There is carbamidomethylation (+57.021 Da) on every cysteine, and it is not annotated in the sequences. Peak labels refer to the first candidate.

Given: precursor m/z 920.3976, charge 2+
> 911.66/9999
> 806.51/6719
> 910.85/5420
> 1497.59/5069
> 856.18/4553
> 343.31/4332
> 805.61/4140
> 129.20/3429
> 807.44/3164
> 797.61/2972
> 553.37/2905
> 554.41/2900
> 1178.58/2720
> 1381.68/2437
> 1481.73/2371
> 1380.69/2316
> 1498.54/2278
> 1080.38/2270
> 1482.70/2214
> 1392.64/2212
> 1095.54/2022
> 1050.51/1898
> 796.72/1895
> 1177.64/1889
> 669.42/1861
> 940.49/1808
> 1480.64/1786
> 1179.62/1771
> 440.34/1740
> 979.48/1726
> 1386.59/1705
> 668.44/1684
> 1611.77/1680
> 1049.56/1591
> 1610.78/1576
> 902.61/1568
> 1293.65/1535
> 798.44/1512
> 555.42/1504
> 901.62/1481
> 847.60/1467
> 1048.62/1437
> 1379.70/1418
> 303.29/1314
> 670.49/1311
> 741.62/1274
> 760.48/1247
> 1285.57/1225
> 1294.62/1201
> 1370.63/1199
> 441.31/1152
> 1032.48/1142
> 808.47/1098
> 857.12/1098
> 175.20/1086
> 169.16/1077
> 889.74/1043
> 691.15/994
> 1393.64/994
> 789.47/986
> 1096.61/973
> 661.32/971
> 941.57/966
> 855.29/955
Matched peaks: 343.31 is y3; 760.48 is y6; 1095.54 is y9; 1392.64 is y12; 856.18 is y15²⁺; 1080.38 is b10; 1497.59 is b13; 129.20 is y1-H2O; 169.16 is b2-H2O; 1480.64 is b13-NH3; 911.66 is p-H2O²⁺; 1096.61 is y9 13C; 1393.64 is y12 13C; 1498.54 is b13 13C
What it could be:
#1 EGTCPEAPTDECKPVK and a sodium ion in place of a proton (+21.982 Da), position not fixed by the fragments 0.35
Neutral mass: 1838.781 Da

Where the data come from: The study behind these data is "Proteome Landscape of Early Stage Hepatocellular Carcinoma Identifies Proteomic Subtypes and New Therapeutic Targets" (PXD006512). The sample is from Homo sapiens. The protease used was trypsin. Tandem mass spectra were obtained on Orbitrap Fusion by means of HCD fragmentation. Expect fragment mass errors of up to 0.5 m/z.